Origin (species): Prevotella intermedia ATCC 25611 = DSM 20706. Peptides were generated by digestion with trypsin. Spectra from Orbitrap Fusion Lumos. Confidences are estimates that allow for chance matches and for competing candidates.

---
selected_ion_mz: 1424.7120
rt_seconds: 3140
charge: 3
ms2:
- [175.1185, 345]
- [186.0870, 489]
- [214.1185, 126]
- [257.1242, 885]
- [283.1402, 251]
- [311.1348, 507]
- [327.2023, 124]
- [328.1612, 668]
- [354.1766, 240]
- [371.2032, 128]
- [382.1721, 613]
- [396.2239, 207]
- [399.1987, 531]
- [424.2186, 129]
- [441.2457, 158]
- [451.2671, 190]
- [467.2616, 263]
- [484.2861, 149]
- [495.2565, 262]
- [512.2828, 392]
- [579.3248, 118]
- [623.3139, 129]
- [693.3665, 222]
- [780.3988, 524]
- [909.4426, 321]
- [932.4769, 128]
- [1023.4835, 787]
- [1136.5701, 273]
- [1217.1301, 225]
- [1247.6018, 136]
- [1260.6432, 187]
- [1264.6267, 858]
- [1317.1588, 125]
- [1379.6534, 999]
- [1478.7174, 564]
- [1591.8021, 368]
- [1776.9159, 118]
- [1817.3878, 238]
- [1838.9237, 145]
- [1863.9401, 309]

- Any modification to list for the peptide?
  Modified: yes (carbamidomethylation on K26).

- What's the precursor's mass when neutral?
  Taking the proton mass 1.00728 off the m/z and then multiplying by 3 gives 4271.114 Da.

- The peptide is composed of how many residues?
  The peptide is 39 residues long.

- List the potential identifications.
  ANAAALQGSLDQSLNNANSNNINISK(+57.02)LVDQINESNQYIR
Match confidence: probable

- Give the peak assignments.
  y11 (1379.6534); b3 (257.1242); y10 (1264.6267); y8 (1023.4835); b4 (328.1612); b5-NH3 (382.1721); y12 (1478.7174); b5 (399.1987); y6 (780.3988); b4-NH3 (311.1348); b2 (186.0870); b6 (512.2828); y13 (1591.8021); y1 (175.1185); y7 (909.4426); y15 (1863.9401); y9 (1136.5701); b6-NH3 (495.2565); y5 (693.3665); y3 (451.2671); a6 (484.2861); y10-NH3 (1247.6018); b7-NH3 (623.3139); a5 (371.2032); y15++ (932.4769); AAA internal (214.1185); y22++ (1317.1588); AAAL internal (327.2023); y14 (1776.9159); y4 (579.3248)